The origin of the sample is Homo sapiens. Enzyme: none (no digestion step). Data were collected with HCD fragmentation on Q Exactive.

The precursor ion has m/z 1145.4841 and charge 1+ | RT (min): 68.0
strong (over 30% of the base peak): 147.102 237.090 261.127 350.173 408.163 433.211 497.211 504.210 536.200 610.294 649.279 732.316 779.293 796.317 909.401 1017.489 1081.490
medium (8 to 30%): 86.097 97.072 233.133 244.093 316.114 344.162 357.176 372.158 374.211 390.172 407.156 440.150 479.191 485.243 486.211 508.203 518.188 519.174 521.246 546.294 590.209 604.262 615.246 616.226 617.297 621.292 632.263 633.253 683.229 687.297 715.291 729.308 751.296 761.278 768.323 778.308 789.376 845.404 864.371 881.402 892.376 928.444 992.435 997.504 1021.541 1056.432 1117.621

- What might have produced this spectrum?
  YENELM(+15.99)LMS
Assignment confidence: confident

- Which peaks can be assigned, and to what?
  86.097 Imm-L/I; 237.090 y_2; 350.173 y_3; 357.176 int NEL; 372.158 int ELM(+15.99)-H2O; 374.211 int LM(+15.99)L; 390.172 int ELM(+15.99); 407.156 b_3; 433.211 y_4-CH4SO; 497.211 y_4; 504.210 int NELM(+15.99); 508.203 a_4; 518.188 b_4-H2O; 519.174 b_4-NH3; 536.200 b_4; 546.294 y_5-CH4SO; 610.294 y_5; 649.279 b_5; 732.316 b_6-CH4SO; 768.323 a_6; 778.308 b_6-H2O; 779.293 b_6-NH3; 789.376 y_7-CH4SO; 796.317 b_6; 845.404 b_7-CH4SO; 881.402 a_7; 892.376 b_7-NH3; 909.401 b_7; 1081.490 precursor-CH4SO